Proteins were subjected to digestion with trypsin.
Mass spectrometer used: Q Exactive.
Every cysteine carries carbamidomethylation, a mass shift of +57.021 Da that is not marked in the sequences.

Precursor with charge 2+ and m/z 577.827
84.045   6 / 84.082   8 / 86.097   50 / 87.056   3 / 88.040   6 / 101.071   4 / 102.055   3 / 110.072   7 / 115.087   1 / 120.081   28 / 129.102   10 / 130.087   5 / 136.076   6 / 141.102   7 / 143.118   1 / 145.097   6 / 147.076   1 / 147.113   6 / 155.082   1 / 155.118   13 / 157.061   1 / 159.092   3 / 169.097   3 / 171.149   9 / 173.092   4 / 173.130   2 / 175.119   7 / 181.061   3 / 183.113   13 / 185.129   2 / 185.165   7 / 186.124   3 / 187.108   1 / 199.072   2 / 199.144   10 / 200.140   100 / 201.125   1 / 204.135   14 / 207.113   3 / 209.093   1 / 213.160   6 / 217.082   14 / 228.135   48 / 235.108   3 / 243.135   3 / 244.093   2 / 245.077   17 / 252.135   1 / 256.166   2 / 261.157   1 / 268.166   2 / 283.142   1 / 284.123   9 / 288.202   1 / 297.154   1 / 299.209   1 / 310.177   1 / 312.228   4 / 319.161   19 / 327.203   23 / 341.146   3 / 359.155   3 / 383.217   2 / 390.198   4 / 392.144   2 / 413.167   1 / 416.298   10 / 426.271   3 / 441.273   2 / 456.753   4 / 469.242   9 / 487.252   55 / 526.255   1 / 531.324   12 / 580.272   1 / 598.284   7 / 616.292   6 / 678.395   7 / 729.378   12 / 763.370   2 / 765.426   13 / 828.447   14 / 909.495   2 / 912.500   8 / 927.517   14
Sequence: NIVVLEPAN[+0.9840]GK, 99%
Calculated monoisotopic mass: 1153.6343 Da | Share of listed intensity explained: 67% | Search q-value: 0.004 | Observed mass: 1153.639 Da
What each peak is: E-H2O immonium (84.045); K-NH3 immonium (84.082); L/I immonium (86.097); a1 (87.056); E immonium (102.055); y1-H2O (129.102); y1-NH3 (130.087); internal PA-CO (141.102); y1 (147.113); internal PA (169.097); internal VV-CO (171.149); internal IV-CO (185.165); y2-H2O (186.124); y2-NH3 (187.108); internal VV (199.144); a2 (200.140); y2 (204.135); internal IV (213.160); b2 (228.135); internal LE (243.135); internal AN[+0.9840]G (244.093); internal PAN[+0.9840] (284.123); a3 (299.209); b3-NH3 (310.177); internal IVV (312.228); y3 (319.161); b3 (327.203); internal PAN[+0.9840]G (341.146); y4 (390.198); internal EPAN[+0.9840] (413.167); b4 (426.271); internal VVLE (441.273); y5 (487.252); y6-H2O (598.284); y6 (616.292); y7 (729.378); y8 (828.447); y9 (927.517)